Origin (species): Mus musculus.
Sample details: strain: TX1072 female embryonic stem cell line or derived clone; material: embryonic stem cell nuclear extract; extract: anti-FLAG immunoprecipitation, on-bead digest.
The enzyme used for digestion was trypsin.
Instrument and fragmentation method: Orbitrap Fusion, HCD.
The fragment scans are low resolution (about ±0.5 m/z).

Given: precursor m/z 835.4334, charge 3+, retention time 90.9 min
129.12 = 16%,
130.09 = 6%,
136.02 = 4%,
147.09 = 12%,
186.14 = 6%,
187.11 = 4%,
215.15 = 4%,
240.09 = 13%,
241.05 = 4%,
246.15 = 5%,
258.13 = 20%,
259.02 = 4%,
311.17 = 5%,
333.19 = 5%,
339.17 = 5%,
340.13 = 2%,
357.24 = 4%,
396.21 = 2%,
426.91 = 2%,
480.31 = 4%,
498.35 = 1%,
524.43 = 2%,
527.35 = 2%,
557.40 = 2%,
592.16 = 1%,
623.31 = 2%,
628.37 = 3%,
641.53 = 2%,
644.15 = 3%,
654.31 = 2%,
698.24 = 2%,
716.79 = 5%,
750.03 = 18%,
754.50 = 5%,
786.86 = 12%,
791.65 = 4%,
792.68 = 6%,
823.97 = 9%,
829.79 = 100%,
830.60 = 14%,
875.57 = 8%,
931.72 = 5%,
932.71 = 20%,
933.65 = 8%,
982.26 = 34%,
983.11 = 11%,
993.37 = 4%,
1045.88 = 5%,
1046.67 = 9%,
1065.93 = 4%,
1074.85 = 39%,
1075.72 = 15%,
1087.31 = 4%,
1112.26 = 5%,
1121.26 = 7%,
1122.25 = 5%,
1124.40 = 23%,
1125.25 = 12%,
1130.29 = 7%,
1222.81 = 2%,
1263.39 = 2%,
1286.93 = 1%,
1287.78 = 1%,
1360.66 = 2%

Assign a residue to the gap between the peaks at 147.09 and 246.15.
A difference of 99.06 is observed; it matches valine (V), residue mass 99.07.

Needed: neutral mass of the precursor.
Result 2503.278 Da; calc: (m/z − 1.00728) × 3.

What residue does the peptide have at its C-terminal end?
K, lysine.

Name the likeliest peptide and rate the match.
EQVGKVDEIFGQLRDFYFSVK
Chance of being right: 99%
Could also be: nothing close

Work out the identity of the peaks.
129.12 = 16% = y1-18,
130.09 = 6% = unassigned,
136.02 = 4% = imm Y,
147.09 = 12% = y1,
186.14 = 6% = unassigned,
187.11 = 4% = unassigned,
215.15 = 4% = unassigned,
240.09 = 13% = b2-18,
241.05 = 4% = unassigned,
246.15 = 5% = y2,
258.13 = 20% = b2,
259.02 = 4% = unassigned,
311.17 = 5% = unassigned,
333.19 = 5% = y3,
339.17 = 5% = b3-18,
340.13 = 2% = unassigned,
357.24 = 4% = b3,
396.21 = 2% = unassigned,
426.91 = 2% = unassigned,
480.31 = 4% = y4,
498.35 = 1% = unassigned,
524.43 = 2% = unassigned,
527.35 = 2% = unassigned,
557.40 = 2% = unassigned,
592.16 = 1% = unassigned,
623.31 = 2% = b6-18,
628.37 = 3% = unassigned,
641.53 = 2% = b6,
644.15 = 3% = unassigned,
654.31 = 2% = unassigned,
698.24 = 2% = unassigned,
716.79 = 5% = unassigned,
750.03 = 18% = y19^3,
754.50 = 5% = unassigned,
786.86 = 12% = unassigned,
791.65 = 4% = unassigned,
792.68 = 6% = unassigned,
823.97 = 9% = unassigned,
829.79 = 100% = parent-18^3,
830.60 = 14% = unassigned,
875.57 = 8% = unassigned,
931.72 = 5% = b16^2,
932.71 = 20% = y15^2,
933.65 = 8% = unassigned,
982.26 = 34% = y16^2,
983.11 = 11% = unassigned,
993.37 = 4% = unassigned,
1045.88 = 5% = unassigned,
1046.67 = 9% = unassigned,
1065.93 = 4% = unassigned,
1074.85 = 39% = y18^2,
1075.72 = 15% = unassigned,
1087.31 = 4% = unassigned,
1112.26 = 5% = unassigned,
1121.26 = 7% = unassigned,
1122.25 = 5% = unassigned,
1124.40 = 23% = y19^2,
1125.25 = 12% = unassigned,
1130.29 = 7% = b19^2,
1222.81 = 2% = unassigned,
1263.39 = 2% = unassigned,
1286.93 = 1% = unassigned,
1287.78 = 1% = unassigned,
1360.66 = 2% = unassigned

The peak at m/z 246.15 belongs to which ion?
Peak at m/z 246.15, assigned y2: the last 2 residues (VK), charge 1+.

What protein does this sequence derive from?
H/ACA ribonucleoprotein complex subunit 1 (Gar1, Q9CY66), residues 119 to 139.

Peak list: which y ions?
y1, y2, y3, y4, y15, y16, y18 and y19.